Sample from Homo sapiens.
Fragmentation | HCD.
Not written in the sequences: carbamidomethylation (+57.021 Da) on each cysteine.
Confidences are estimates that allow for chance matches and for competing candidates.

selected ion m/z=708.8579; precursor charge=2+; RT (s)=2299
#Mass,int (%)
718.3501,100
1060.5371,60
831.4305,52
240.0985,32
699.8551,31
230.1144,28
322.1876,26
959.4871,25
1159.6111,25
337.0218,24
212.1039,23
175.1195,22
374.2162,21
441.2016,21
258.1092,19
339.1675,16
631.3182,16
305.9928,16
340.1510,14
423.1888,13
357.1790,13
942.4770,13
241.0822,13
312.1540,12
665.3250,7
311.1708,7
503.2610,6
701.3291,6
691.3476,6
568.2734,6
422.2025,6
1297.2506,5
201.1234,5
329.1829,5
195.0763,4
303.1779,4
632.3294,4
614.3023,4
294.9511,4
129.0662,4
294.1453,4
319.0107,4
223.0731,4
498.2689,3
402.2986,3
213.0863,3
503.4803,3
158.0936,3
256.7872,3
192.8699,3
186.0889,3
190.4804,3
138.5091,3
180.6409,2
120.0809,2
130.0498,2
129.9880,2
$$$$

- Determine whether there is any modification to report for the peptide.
  No.

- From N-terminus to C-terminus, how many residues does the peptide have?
  A total of 12 residues.

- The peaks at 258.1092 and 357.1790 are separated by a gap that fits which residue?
  The peaks are 99.0698 apart, matching valine (V) with residue mass 99.0684.

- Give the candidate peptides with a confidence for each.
  QEVTQLSQEAQR
Assignment confidence: near certain
Close rivals: nothing close

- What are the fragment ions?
  718.3501	y6
1060.5371	y9
831.4305	y7
240.0985	b2-H2O
699.8551	precursor-H2O 2+
230.1144	a2
959.4871	y8
1159.6111	y10
175.1195	y1
374.2162	y3
441.2016	b4-NH3
258.1092	b2
339.1675	b3-H2O
631.3182	y5
340.1510	b3-NH3
357.1790	b3
942.4770	y8-NH3
241.0822	b2-NH3
503.2610	y4
701.3291	y6-NH3
568.2734	b5-H2O
201.1234	internal-VT
329.1829	a3
303.1779	y2
158.0936	y1-NH3